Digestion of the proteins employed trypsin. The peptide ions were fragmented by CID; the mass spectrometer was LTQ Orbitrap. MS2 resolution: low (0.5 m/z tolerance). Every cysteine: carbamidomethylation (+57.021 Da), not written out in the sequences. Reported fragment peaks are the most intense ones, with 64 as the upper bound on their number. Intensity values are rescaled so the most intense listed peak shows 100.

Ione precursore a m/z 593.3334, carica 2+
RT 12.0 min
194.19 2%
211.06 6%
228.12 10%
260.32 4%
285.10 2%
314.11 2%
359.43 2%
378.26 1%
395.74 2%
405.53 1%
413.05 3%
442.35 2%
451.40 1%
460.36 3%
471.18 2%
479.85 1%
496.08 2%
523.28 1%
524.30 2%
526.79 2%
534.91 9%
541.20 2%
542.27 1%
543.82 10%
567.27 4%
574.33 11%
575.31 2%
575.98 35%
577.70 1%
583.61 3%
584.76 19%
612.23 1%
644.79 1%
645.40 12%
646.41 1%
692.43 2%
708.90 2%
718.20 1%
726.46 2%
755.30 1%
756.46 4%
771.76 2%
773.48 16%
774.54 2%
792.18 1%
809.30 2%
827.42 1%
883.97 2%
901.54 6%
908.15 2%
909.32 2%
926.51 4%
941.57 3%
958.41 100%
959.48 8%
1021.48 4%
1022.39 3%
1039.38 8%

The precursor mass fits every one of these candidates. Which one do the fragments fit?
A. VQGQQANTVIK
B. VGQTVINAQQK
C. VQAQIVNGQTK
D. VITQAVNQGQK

VQGQQANTVIK, labeled A. Matched fragment ions of the b and y series: 20 for A, 5 for B, 6 for C and 8 for D.

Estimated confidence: high
Fragment annotation:
b2-NH3	211.06
b2	228.12
y2	260.32
b3	285.10
y4	460.36
y10-H2O++	534.91
y10++	543.82
y5	574.33
y5 13C	575.31
y6	645.40
y6 13C	646.41
b7	726.46
y7-NH3	756.46
y7	773.48
y7 13C	774.54
b8-H2O	809.30
y8	901.54
b9	926.51
y9-NH3	941.57
y9	958.41
y9 13C	959.48
b10-H2O	1021.48